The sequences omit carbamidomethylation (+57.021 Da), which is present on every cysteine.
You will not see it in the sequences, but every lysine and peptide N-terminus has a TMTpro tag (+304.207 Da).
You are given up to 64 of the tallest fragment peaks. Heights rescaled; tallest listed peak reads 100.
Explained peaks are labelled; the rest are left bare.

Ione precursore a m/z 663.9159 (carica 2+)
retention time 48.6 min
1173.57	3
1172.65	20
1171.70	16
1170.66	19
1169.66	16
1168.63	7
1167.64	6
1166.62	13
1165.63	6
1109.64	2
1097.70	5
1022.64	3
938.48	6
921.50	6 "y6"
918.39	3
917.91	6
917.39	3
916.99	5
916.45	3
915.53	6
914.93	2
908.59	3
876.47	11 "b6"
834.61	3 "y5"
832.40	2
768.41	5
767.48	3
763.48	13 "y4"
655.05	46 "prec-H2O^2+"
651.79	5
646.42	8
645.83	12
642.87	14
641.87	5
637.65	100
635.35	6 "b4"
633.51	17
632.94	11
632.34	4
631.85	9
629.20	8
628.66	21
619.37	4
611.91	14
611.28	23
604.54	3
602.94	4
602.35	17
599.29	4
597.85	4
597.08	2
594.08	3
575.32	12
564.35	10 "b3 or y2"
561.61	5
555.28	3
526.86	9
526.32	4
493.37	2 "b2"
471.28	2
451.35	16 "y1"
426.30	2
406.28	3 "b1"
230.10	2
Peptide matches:
1. TSAAQIK (0.90)
Mods: only the fixed ones
Elemental formula: C46[13C]14H105N11[15N]4O17
Calculated monoisotopic mass: 1325.8164 Da
Backbone bonds with an ion: 5 of 6
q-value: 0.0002
Source protein: Putative lipoprotein (KY5_5078, A0A291QF03)
Location: 56-62
Organism: Streptomyces formicae
Neutral mass: 1325.817 Da
Order not shown by the fragments: Q5-I6

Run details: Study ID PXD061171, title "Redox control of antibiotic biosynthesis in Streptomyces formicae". Origin (species): Streptomyces formicae. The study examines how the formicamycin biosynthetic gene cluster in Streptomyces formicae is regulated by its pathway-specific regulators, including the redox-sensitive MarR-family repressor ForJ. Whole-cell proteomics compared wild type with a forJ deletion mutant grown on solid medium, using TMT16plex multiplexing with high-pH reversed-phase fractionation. Sample details: material: whole-cell biomass; medium: SFM agar; time: 5 days growth. The protease here was trypsin. Spectra were acquired by CID fragmentation; the instrument was Orbitrap Eclipse. Fragment masses are of low resolution, good to about 0.5 m/z.